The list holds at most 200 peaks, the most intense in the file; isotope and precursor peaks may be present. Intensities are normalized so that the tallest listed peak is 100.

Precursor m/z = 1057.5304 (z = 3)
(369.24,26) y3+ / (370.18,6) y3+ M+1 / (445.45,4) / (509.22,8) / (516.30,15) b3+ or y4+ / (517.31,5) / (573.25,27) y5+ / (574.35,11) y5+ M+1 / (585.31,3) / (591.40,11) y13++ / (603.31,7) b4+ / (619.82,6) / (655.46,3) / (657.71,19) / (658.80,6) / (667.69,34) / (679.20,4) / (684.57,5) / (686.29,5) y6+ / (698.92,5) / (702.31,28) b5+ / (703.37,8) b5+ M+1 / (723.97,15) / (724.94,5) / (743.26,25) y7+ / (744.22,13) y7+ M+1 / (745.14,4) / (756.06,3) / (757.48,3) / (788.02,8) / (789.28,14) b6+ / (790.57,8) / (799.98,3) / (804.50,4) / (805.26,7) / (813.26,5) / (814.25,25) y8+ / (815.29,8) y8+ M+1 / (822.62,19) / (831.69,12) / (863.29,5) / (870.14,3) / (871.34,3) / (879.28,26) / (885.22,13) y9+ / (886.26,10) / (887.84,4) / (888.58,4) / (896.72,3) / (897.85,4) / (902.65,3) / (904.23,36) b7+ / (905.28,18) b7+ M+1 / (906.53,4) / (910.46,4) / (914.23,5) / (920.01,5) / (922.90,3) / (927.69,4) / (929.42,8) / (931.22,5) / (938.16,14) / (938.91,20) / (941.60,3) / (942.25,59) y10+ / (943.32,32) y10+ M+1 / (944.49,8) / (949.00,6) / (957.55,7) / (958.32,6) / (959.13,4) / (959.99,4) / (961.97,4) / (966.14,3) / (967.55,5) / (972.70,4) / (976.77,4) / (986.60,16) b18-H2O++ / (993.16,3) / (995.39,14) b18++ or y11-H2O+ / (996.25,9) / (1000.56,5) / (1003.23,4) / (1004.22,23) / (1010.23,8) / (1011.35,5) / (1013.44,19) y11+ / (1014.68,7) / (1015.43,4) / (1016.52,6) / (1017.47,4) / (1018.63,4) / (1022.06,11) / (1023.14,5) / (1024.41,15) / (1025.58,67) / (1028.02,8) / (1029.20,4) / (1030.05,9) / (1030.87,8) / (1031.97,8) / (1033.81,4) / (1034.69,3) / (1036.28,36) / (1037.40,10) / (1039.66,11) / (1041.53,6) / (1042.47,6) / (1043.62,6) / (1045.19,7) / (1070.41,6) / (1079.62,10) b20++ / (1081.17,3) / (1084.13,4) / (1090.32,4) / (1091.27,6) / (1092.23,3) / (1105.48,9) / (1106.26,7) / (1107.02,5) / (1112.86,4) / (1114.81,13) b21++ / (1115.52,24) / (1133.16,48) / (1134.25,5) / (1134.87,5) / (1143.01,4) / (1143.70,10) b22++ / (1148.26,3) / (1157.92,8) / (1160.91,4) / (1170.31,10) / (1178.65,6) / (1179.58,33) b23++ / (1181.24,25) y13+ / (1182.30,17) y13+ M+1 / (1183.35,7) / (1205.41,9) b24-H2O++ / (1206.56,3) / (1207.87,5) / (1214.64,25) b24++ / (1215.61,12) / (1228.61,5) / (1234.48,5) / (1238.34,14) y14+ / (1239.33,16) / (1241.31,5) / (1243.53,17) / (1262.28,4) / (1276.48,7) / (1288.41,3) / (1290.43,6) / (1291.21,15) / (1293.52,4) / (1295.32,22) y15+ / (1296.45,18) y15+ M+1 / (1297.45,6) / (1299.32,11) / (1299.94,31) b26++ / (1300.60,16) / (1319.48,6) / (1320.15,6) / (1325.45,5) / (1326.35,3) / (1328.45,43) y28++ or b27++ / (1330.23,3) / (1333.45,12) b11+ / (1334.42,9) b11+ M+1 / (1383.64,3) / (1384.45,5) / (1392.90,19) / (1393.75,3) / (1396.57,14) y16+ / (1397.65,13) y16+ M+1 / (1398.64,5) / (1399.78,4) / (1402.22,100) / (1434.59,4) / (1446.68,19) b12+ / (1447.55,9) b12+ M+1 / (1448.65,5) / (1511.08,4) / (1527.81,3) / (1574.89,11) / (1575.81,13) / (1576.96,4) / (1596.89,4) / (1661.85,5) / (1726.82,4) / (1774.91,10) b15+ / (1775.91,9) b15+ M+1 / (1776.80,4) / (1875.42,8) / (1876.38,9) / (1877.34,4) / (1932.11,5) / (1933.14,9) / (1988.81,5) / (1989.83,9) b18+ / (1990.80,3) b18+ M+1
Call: [TMT6plex]-SQASVSDPM[Oxidation]NALQSLTGGPAAGAAGIGM[Oxidation]PPR
Confidence in the match: 99%
Lower-ranked matches: none found
Monoisotopic mass: 3169.5699 Da
Precursor error: -0.2 ppm
Bonds covered: 18 of 30
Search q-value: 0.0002
From protein: Mediator of RNA polymerase II transcription subunit 15 (MED15, Q96RN5)
Taxon: Homo sapiens
Order not fixed by the main ion series: S1-S4, P8-A11, Q13-L15, P19-A20, G27-M28, P29-R31

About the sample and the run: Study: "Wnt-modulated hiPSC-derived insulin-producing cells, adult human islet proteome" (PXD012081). Sample origin: Homo sapiens. Conditions of this sample: run type: fraction series; material: hiPSC-derived pancreatic endocrine cells and adult pancreatic islets (mixed in TMT pool); extract: basic pH reversed-phase peptide fraction. Enzymatic digestion was performed using trypsin. MS/MS on Orbitrap Fusion, fragmentation by CID. MS2 resolution: low (0.5 m/z tolerance).